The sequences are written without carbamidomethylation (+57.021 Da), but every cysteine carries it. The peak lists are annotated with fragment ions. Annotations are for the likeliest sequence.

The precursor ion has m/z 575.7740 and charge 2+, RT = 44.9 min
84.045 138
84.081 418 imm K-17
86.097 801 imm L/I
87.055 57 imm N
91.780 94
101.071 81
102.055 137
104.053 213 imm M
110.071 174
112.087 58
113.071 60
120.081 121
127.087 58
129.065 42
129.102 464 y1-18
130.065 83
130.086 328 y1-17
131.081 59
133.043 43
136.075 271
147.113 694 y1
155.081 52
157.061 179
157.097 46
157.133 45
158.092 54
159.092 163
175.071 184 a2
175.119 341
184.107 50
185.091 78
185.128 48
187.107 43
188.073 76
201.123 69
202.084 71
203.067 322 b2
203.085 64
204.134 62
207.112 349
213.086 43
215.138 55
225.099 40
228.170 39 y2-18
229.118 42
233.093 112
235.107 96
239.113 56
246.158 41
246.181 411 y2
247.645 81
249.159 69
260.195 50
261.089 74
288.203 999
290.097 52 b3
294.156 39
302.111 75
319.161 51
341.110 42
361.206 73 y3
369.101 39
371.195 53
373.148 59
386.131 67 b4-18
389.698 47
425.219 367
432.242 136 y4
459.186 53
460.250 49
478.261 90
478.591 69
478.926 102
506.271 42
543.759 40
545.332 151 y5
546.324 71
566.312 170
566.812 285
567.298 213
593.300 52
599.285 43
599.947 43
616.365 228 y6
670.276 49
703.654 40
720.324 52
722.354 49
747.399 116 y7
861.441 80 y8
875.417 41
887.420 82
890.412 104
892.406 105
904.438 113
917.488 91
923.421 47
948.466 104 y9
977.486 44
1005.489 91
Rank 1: SDSNMAIADVK, probability 99%
Modified residues: none
Calculated monoisotopic mass: 1149.5336 Da
Error: -0.1 ppm
Backbone bonds with an ion: 9 of 10
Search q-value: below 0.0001
Protein match: Alpha-2-macroglobulin-P (A2m, Q6GQT1)
Position in protein: 1374-1384
Measured neutral mass: 1149.533 Da

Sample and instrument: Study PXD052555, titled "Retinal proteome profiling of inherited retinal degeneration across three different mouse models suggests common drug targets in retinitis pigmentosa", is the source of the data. The biological source of the sample is Mus musculus. Recorded for this sample: material: retina; genotype: Pde6b rd10 homozygous; health: retinitis pigmentosa model; time: postnatal day 38; setting: dark rearing to postnatal day 28, then cyclic light rearing for 9 days; sex: male. Protein cleavage by trypsin. Instrument: Q Exactive, HCD.